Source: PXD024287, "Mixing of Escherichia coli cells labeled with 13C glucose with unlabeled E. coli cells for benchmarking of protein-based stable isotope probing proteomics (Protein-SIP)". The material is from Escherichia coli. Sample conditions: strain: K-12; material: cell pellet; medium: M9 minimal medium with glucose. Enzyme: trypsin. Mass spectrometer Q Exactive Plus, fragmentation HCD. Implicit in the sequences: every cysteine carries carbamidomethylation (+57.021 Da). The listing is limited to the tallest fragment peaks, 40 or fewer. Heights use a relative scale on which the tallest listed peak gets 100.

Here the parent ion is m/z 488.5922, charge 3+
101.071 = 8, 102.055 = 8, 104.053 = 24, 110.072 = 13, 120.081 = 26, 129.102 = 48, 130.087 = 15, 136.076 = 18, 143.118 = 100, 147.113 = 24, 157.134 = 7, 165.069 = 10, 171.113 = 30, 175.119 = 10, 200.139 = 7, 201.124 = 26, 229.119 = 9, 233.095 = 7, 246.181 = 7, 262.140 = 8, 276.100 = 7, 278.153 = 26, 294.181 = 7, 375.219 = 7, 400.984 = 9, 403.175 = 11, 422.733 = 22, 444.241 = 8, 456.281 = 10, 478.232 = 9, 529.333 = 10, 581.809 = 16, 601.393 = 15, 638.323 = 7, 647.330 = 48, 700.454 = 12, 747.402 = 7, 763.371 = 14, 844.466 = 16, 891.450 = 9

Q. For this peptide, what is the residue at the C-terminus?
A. Lysine, i.e. K.

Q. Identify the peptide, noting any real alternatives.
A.
* AVMTGLKDAVAEMK - 99%

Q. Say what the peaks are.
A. {"102.055": "imm(E)", "104.053": "imm(M)", "129.102": "y1-H2O", "130.087": "y1-NH3", "143.118": "a2", "147.113": "y1", "171.113": "b2", "233.095": "int. MT", "278.153": "y2", "478.232": "y4", "581.809": "y11 2+", "638.323": "y12-H2O 2+", "647.330": "y12 2+", "763.371": "y7"}

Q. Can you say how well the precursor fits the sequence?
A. Error +1.6 ppm vs. calculated m/z 488.5914.

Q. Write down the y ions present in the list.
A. y1, y2, y4, y7, y11 and y12.

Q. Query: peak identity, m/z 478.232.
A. m/z 478.232 is labelled y4, which refers to the last 4 residues (AEMK), charge 1+.

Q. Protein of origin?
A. Pyridoxine 5'-phosphate synthase (pdxJ, P0A795), residues 222 to 235.